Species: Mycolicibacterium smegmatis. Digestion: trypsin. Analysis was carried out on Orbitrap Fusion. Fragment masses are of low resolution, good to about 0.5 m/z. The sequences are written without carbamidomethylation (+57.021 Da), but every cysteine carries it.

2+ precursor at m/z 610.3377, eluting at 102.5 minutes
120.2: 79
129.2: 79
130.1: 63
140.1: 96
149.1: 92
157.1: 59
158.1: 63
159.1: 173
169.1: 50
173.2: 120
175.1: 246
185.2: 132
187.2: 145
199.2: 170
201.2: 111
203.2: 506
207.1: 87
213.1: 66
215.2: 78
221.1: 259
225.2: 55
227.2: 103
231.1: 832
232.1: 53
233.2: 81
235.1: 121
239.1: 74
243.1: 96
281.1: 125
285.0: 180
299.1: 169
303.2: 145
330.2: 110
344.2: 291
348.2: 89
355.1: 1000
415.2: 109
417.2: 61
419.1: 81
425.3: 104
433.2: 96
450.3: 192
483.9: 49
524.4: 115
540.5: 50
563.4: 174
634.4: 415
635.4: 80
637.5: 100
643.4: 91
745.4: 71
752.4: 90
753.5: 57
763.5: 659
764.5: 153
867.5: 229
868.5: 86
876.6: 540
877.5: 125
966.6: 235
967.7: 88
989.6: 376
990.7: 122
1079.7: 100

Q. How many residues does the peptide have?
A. 11 residues long.

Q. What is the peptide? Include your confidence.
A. {"TELLEAIFGAR": "secure"}

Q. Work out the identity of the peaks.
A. y1 +R at 175.1 | y3 +GA at 303.2 | y4 +F at 450.3 | y5 +I at 563.4 | y6 +A at 634.4 | y7 +E at 763.5 | y8 +L at 876.6 | y9 +L at 989.6 | b2 +TE at 231.1 | b3 +L at 344.2 | y1-H2O at 157.1 | y1-NH3 at 158.1 | y4-NH3 at 433.2 | y7-H2O at 745.4 | b2-H2O at 213.1 | b7-H2O at 752.4 | a2 at 203.2 | F immonium at 120.2 | y6 iso1 at 635.4 | y7 iso1 at 764.5 | y8 iso1 at 877.5 | y9 iso1 at 990.7